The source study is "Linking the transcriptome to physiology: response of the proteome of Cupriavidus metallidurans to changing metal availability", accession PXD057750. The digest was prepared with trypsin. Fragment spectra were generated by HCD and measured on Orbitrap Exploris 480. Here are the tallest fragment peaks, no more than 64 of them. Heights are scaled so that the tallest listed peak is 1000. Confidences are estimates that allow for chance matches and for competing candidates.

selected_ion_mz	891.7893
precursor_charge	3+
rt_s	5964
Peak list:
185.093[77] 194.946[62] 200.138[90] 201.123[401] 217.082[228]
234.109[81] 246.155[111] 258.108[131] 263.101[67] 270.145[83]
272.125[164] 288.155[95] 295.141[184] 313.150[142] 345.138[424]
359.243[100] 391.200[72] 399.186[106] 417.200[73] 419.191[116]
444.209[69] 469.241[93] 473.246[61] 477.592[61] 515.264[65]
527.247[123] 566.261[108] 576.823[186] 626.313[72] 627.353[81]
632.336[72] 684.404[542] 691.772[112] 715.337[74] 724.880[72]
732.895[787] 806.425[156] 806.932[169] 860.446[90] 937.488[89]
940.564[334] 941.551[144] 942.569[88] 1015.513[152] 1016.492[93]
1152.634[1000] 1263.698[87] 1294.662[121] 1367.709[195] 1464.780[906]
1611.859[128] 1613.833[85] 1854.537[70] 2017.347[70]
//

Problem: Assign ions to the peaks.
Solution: 246.155 = y(2) | 359.243 = y(3) | 684.404 = y(6) | 940.564 = y(8) | 1152.634 = y(10) | 576.823 = y(10)^2+ | 1367.709 = y(12) | 1464.780 = y(13) | 732.895 = y(13)^2+ | 1611.859 = y(14) | 806.425 = y(14)^2+ | 937.488 = y(16)^2+ | 1015.513 = y(18)^2+ | 201.123 = b(2) | 288.155 = b(3) | 417.200 = b(4) | 632.336 = y(11)-NH3^2+ | 270.145 = b(3)-H2O | 399.186 = b(4)-H2O | 527.247 = b(5)-H2O | 626.313 = b(6)-H2O | 185.093 = internal-PS | 217.082 = internal-SE | 258.108 = internal-EQ | 263.101 = internal-DF | 272.125 = internal-GVD | 295.141 = internal-PSQ-H2O | 313.150 = internal-PSQ | 345.138 = internal-SEQ | 419.191 = internal-GVDF | 444.209 = internal-VSEQ | 469.241 = internal-PDQK | 806.932 = y(14)^2+ iso1

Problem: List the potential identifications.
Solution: TVSEQVGVDFFPSQPDQKPVEIAR (confident)